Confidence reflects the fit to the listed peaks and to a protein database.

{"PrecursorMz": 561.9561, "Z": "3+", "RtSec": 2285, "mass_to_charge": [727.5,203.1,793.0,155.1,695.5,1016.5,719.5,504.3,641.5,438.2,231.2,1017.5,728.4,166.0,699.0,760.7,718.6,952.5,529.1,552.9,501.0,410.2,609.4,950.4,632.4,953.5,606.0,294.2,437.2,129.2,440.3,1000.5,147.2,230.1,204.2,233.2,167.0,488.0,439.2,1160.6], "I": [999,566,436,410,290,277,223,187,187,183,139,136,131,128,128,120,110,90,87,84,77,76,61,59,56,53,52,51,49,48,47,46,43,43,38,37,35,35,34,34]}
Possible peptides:
  VMGN[+0.9840]AGHPSSLKPIM[+15.9949]K - 90%
Elemental formula: C72H122N20O22S2
Monoisotopic mass: 1682.8484 Da
Mass error: -1.1 ppm
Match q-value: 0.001
Observed mass: 1682.846 Da
Peak assignments:
727.5	y14^2 or y6-18
203.1	a2
793.0	y15^2
1016.5	y9
504.3	y4
641.5	y12^2
231.2	b2
1017.5	y9 iso1
699.0	y13^2
760.7	b15-18^2 or b15-17^2
718.6	y14-18^2
529.1	y15^3
632.4	y5
606.0	y11^2
294.2	y2
129.2	y1-18
147.2	y1

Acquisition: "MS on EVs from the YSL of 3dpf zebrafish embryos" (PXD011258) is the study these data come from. The biological source of the sample is Danio rerio. The sample: material: extracellular vesicles. The protease used was trypsin. Fragmentation by HCD; spectra measured on LTQ Orbitrap. Fragment tolerance: 0.5 m/z.